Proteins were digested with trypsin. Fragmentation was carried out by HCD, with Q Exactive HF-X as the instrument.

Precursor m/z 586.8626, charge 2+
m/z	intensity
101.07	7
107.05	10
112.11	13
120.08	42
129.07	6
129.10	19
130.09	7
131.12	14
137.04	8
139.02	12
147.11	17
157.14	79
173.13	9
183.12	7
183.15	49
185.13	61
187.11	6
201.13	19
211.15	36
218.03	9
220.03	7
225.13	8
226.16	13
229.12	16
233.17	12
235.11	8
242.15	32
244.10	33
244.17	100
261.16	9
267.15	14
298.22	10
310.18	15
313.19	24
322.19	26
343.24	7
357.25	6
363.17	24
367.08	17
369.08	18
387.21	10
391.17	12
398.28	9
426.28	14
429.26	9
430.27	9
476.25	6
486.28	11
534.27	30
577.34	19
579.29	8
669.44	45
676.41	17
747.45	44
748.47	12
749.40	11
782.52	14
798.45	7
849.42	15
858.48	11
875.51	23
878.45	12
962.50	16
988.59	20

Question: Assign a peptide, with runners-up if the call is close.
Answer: AILQAVFSVPK (0.99)

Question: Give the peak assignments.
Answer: 244.17 y(2), 157.14 a(2), 185.13 b(2), 747.45 y(7), 120.08 F immonium, 242.15 int(LQ), 313.19 int(LQA), 875.51 y(8), 988.59 y(9), 129.10 y(1)-H2O, 577.34 y(5), 676.41 y(6), 147.11 y(1), 426.28 b(4), 226.16 y(2)-H2O, 858.48 y(8)-NH3, 298.22 b(3), 429.26 y(8)-H2O^2, 430.27 y(4), 398.28 a(4), 235.11 int(FS), 343.24 y(3), 101.07 Q immonium, 130.09 y(1)-NH3, 187.11 int(SV)